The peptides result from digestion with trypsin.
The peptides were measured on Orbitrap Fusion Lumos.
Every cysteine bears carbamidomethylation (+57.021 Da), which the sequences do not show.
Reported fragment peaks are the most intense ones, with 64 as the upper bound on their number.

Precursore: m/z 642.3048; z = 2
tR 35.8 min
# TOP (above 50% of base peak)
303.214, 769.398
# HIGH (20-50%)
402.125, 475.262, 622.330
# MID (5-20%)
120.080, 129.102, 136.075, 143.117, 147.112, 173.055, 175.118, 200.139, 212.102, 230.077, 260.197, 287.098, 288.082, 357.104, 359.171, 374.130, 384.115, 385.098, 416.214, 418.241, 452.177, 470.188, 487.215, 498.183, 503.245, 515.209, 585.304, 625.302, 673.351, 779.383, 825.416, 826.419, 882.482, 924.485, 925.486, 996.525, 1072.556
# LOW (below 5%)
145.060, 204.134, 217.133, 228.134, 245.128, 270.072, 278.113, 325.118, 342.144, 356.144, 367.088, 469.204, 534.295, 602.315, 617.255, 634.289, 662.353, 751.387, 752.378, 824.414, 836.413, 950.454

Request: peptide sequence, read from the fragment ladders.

Taking the precursor at m/z 642.3048 with its charge of 2+, we get a neutral mass of 1282.595 Da.

From the C-terminus, the y series, with water plus one proton (19.018) as its origin:
y1 175.118: +156.100 = R
y2 303.214: +128.096 = K
y3 418.241: +115.027 = maybe D
y4 475.262: +57.021 = G
y5 622.330: +147.068 = F
y6 769.398: +147.068 = F
y7 882.482: +113.084 = L/I
y8 996.525: +114.043 = N
The gap from the last y ion to the whole peptide (MH+) is 287.08, which corresponds to residues not identified by this step

b ladder (N-terminus first), start = proton (1.007):
b2 173.055: +172.048 = tentatively D + G, order unknown
b3 288.082: +115.027 = D
b4 402.125: +114.043 = N
b5 515.209: +113.084 = L/I

The steps fix [172.048 Da]DNLFFG[115.027 Da]KR, where a mass stands for residues that they leave open. I and L are not distinguished.

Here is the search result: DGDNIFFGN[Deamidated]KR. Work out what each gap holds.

172.048: DG, 172.048 by calculation
115.027: N[Deamidated], 115.027 by calculation
Whole peptide: calculated 1282.594 Da, measured 1282.595.

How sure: 99%
Fragment ions:
  120.080 imm F
  145.060 a2
  173.055 b2
  175.118 y1
  200.139 NI-CO internal
  228.134 NI internal
  230.077 DN internal
  270.072 b3-H2O
  287.098 GDN internal
  288.082 b3
  303.214 y2
  374.130 a4
  384.115 b4-H2O
  385.098 b4-NH3
  402.125 b4
  418.241 y3
  475.262 y4
  487.215 a5
  498.183 b5-NH3
  515.209 b5
  622.330 y5
  752.378 y6-NH3
  769.398 y6
  882.482 y7
  996.525 y8